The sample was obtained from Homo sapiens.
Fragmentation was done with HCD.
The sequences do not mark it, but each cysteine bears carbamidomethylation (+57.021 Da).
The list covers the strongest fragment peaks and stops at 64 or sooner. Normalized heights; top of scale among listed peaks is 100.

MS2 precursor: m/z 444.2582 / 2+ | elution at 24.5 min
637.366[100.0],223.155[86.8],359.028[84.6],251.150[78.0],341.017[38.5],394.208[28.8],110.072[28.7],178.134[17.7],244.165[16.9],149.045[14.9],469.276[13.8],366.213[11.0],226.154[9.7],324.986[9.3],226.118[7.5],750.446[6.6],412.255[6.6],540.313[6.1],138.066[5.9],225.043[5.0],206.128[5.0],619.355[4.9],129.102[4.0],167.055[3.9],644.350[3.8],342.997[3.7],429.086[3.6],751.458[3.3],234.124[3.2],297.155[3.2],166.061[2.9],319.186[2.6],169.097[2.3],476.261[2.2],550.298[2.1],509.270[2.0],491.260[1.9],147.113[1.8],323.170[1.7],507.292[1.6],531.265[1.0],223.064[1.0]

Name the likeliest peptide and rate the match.
1) HLPAGPAPK (prob. 0.99)

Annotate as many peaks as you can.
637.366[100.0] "y7",223.155[86.8] "a2",359.028[84.6] "none",251.150[78.0] "b2",341.017[38.5] "none",394.208[28.8] "internal PAGPA",110.072[28.7] "imm. H",178.134[17.7] "none",244.165[16.9] "y2",149.045[14.9] "none",469.276[13.8] "y5",366.213[11.0] "none",226.154[9.7] "y2-H2O",324.986[9.3] "none",226.118[7.5] "internal PAG",750.446[6.6] "y8",412.255[6.6] "y4",540.313[6.1] "y6",138.066[5.9] "none",225.043[5.0] "none",206.128[5.0] "none",619.355[4.9] "none",129.102[4.0] "y1-H2O",167.055[3.9] "none",644.350[3.8] "b7",342.997[3.7] "none",429.086[3.6] "none",751.458[3.3] "none",234.124[3.2] "none",297.155[3.2] "internal AGPA",166.061[2.9] "none",319.186[2.6] "y7++",169.097[2.3] "internal PA",476.261[2.2] "b5",550.298[2.1] "none",509.270[2.0] "none",491.260[1.9] "internal PAGPAP",147.113[1.8] "y1",323.170[1.7] "internal PAGP",507.292[1.6] "none",531.265[1.0] "none",223.064[1.0] "none"

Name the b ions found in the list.
b2, b5 and b7.

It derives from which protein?
Charged multivesicular body protein 4a (CHMP4A, Q9BY43), residues 198 to 206.